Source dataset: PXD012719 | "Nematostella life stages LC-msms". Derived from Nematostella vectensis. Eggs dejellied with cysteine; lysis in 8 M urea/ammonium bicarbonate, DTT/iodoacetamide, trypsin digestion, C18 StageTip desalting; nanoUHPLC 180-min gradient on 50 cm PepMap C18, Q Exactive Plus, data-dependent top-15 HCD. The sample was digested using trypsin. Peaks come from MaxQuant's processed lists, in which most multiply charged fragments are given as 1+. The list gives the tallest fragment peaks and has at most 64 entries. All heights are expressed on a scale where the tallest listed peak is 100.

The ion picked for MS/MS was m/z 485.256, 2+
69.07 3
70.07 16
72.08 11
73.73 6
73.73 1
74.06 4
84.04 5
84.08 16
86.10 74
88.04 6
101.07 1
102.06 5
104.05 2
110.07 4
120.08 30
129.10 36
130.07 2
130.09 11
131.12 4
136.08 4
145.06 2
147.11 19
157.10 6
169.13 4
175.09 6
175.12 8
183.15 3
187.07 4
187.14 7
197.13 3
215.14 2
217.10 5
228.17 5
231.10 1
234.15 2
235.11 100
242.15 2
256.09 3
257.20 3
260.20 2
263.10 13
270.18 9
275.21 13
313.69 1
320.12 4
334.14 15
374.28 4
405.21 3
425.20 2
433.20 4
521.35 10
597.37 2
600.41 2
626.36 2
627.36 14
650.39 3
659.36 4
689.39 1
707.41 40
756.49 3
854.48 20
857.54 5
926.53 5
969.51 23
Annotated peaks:
y1: 147.11
y2: 275.21
y3: 374.28
y4: 521.35
y5: 650.39
y6: 707.41
y7: 854.48
b2: 263.10
b3: 320.12
y1-H2O: 129.10
y1-NH3: 130.09
y2-H2O: 257.20
y6-H2O: 689.39
a1: 88.04
a2: 235.11
prec: 969.51
internal GE: 187.07
internal VK: 228.17
internal FGE: 334.14
internal GEFV: 433.20
immonium V: 72.08
immonium E-H2O: 84.04
immonium K-NH3: 84.08
immonium E: 102.06
immonium F: 120.08
Best hit: DFGEFVKK
Estimated confidence: 99%
Mods: none | Monoisotopic mass: 968.4967 Da | Intensity explained: 63% | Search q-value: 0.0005 | Protein match: Uncharacterized protein (NEMVEDRAFT_v1g206654, A7S4F2) | Residues: 39-46 | Precursor neutral mass: 968.497 Da | Residues whose order the peaks leave open: none